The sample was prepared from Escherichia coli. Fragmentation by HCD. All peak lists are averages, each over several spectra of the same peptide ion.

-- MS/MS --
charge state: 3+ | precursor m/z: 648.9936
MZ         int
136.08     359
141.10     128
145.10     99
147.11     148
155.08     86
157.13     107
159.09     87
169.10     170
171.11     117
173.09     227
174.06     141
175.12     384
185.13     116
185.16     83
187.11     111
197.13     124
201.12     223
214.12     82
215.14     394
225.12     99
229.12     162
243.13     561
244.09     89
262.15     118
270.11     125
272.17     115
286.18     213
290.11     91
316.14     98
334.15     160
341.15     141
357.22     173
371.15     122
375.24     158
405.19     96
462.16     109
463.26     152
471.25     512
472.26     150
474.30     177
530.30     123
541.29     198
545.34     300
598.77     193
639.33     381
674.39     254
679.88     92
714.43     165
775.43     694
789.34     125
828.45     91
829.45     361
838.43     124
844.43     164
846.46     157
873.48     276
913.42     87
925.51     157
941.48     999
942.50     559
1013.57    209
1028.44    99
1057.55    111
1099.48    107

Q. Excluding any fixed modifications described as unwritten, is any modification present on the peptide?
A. Affirmative: dioxidation on W4.

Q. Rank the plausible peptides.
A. GDAW(diox)IDVVNPATEAVISR
Reliability: 99%

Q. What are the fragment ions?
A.
y1: 175.12
y2: 262.15
y3: 375.24
y4: 474.30
y5: 545.34
y6: 674.39
y7: 775.43
y8: 846.46
y9^2: 472.26
y10: 1057.55
b3: 244.09
b4: 462.16
b7: 789.34
y8-18: 828.45
y8-17: 829.45
y9-18: 925.51
y9-18^2: 463.26
Imm-W: 159.09

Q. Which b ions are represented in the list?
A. b3, b4 and b7.

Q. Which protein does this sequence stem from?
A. Lactaldehyde dehydrogenase (aldA, P25553), residues 20 to 37.